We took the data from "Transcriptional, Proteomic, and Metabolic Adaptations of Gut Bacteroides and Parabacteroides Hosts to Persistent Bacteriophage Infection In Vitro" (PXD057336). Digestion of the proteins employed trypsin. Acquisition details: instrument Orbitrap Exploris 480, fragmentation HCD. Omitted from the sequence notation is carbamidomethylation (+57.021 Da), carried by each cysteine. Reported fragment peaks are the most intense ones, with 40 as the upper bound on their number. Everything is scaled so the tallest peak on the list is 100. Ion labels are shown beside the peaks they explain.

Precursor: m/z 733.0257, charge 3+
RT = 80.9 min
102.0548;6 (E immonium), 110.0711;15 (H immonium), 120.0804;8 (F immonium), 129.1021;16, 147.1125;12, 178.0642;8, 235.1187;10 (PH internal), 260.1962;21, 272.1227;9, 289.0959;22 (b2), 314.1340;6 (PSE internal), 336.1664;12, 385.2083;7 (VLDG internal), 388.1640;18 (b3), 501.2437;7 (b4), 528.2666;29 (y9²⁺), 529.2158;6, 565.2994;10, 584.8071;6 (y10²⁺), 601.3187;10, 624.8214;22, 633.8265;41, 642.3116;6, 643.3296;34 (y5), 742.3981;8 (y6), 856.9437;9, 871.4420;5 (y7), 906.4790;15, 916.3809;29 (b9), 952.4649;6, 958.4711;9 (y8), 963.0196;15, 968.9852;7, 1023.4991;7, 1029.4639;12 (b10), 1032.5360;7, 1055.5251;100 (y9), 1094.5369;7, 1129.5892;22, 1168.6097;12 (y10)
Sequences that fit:
- CQVLDGGGEILPSEVPHFSR [99%]
Molecular formula: C95H149N27O31S
Monoisotopic mass: 2196.0634 Da
Precursor error: -3.7 ppm
Matched intensity: 56%
Bonds covered: 10 of 19
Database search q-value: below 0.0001
Organism: Bacteroides intestinalis
Precursor neutral mass: 2196.055 Da
Order not shown by the fragments: C1-Q2, D5-E9, P16-R20